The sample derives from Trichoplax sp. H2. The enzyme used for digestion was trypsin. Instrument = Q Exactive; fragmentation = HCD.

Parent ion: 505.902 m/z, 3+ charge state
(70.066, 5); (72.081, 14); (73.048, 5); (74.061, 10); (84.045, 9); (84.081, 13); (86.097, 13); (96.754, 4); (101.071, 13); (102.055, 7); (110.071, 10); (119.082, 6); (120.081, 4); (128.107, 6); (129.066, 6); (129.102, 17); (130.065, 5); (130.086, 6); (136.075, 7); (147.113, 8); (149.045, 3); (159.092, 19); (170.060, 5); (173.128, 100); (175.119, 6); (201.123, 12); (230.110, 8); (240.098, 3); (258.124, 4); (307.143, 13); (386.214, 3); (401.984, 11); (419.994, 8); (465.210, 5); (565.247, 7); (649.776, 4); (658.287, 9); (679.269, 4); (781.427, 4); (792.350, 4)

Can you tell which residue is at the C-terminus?
It is lysine (K).

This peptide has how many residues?
It has 12 residues.

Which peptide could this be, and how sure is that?
TVWAEHLNEEC(+57.02)K (0.99)

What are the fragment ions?
ion	m/z
y1	147.113
y1 2+	74.061
y2	307.143
y5	679.269
y6	792.350
y7 2+	465.210
y9 2+	565.247
y10 2+	658.287
b2	201.123
y1-H2O	129.102
y1-NH3	130.086
y10-NH3 2+	649.776
a2	173.128
WA internal	258.124
imm V	72.081
imm E-H2O	84.045
imm K-NH3	84.081
imm L/I	86.097
imm E	102.055
imm H	110.071
imm W	159.092

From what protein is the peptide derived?
60S ribosomal protein L3 (TRIADDRAFT_63703, B3RMI6, Trichoplax adhaerens), residues 110 to 121.

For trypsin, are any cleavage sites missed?
No site was missed.

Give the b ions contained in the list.
b2.